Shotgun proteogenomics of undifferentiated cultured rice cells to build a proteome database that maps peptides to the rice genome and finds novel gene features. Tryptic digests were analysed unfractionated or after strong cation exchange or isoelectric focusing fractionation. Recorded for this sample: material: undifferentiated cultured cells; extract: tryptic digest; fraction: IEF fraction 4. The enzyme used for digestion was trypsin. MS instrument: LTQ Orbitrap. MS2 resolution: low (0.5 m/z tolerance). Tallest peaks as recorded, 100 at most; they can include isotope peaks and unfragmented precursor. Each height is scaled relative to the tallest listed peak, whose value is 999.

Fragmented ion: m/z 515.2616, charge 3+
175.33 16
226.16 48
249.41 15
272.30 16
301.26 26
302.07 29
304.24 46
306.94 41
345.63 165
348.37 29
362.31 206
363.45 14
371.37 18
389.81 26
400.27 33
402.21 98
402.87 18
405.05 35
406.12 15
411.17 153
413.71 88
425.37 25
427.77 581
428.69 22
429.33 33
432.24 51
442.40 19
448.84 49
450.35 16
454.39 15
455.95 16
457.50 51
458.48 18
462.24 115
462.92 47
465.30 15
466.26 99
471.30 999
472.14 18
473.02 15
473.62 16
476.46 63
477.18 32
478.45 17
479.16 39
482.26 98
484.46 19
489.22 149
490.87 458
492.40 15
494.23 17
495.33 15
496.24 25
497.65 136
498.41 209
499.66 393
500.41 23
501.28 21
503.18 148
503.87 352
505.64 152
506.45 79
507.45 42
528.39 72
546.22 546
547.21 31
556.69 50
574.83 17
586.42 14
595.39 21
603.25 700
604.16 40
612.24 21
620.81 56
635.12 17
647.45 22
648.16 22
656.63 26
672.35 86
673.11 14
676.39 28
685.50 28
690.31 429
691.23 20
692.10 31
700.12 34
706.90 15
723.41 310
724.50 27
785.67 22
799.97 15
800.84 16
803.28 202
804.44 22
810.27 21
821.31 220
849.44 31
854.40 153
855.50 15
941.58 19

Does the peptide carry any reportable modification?
Negative.

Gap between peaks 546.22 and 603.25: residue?
Gap: 57.03 | Match: glycine (G) | Residue mass: 57.02

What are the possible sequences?
IRVEPQMSGGGQER
Probability: 0.99

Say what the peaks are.
304.24 y2+
345.63 y7++
362.31 b6++
402.21 y8-H2O++
411.17 y8++
427.77 b7++
432.24 y3+
462.24 b8-H2O++
466.26 y9-H2O++
471.30 b8++
489.22 y4+
490.87 b9-H2O++
498.41 b4+
499.66 b9++
546.22 y5+
547.21 y5+ isotope
595.39 b5+
603.25 y6+
604.16 y6+ isotope
620.81 b12++
685.50 b13++
690.31 y7+
691.23 y7+ isotope
723.41 b6+
724.50 b6+ isotope
803.28 y8-H2O+
804.44 y8-H2O+ isotope
821.31 y8+
854.40 b7+
855.50 b7+ isotope

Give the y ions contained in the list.
y2, y3, y4, y5, y6, y7 and y8.

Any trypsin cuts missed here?
1 (after R2).